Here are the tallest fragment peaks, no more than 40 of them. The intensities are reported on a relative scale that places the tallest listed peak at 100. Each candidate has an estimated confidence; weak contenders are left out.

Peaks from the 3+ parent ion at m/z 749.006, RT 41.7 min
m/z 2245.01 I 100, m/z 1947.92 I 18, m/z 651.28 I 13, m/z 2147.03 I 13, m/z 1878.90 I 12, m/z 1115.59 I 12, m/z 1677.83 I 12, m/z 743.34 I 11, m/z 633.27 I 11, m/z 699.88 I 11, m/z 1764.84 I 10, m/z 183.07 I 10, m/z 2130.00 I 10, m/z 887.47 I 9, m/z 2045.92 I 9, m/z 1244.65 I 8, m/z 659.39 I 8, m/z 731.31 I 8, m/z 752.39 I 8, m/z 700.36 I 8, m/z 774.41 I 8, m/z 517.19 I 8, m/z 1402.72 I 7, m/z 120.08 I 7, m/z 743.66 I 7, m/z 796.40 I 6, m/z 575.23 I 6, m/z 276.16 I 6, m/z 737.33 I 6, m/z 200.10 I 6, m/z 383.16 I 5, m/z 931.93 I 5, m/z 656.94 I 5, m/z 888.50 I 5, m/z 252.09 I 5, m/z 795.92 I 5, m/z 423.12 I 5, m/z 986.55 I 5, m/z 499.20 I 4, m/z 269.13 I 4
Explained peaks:
- b2-NH3, 183.07
- b2, 200.10
- b3-H3PO4, 269.13
- y5, 659.39
- precursor-NH3 3+, 743.34
- y13 2+, 752.39
- y6, 774.41
- y8, 986.55
- y9, 1115.59
- y10, 1244.65
- y12, 1402.72
- y15, 1677.83
- y16, 1764.84
- y17, 1878.90
- y18-H3PO4, 1947.92
- y18, 2045.92
- precursor, 2245.01
Sequence: AQS(ph)NSSSTSAEEVLDRVQEK 65% / AQSNS(ph)SSTSAEEVLDRVQEK 25% / AQSNSS(ph)STSAEEVLDRVQEK 5% / AQSNSSS(ph)TSAEEVLDRVQEK 5%
The site of the modification is ambiguous.

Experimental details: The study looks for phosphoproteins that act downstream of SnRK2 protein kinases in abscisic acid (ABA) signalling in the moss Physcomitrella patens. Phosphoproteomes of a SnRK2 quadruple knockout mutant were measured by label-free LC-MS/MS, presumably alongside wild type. Conditions of this sample: organism: Physcomitrella patens. The protease used was trypsin. Instrument used: TripleTOF 5600.